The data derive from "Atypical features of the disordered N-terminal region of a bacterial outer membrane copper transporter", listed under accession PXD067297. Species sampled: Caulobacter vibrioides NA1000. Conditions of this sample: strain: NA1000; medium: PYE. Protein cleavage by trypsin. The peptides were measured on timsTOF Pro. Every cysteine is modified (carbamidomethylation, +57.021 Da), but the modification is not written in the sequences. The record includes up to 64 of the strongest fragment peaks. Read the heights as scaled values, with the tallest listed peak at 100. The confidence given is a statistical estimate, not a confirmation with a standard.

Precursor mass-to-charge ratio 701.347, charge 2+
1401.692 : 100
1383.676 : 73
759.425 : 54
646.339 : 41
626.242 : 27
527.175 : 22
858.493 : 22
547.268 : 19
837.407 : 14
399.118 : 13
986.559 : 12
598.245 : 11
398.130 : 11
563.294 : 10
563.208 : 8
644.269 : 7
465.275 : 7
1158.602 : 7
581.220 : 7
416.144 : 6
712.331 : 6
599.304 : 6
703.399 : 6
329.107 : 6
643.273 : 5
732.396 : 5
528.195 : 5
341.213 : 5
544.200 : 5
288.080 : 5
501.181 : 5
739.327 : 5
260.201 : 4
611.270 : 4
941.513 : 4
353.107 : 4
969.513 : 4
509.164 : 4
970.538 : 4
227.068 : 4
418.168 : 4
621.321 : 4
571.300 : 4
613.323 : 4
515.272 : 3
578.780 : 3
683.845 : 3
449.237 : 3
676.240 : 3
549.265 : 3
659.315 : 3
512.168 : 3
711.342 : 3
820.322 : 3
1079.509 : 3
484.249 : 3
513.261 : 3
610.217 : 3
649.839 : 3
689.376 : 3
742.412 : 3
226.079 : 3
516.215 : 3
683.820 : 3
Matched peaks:
b2-H2O	226.079
b2-NH3	227.068
y2	260.201
b4-H2O	398.130
b4-NH3	399.118
b4	416.144
b5-NH3	527.175
b5	544.200
y5	547.268
y11-NH3++	571.300
b6-NH3	626.242
b6	643.273
y6	646.339
b7-NH3	739.327
y7-NH3	742.412
y7	759.425
b8-H2O	837.407
y8	858.493
y9-NH3	969.513
y9	986.559
y11	1158.602
prec	1401.692
Best candidate: QDGDQVIVDGDLK - confident
Mods: none
Molecular formula: C58H96N16O24
Calculated mass: 1400.6783 Da
Intensity explained: 59%
Bonds covered: 7 of 12
Source protein: Putative auto-transporter adhesin head GIN domain-containing protein (CCNA_01303, A0A0H3C707)
Position in protein: 62-74
Order not fixed by the main ion series: Q1-D2, G3-D4, D9-D11, L12-K13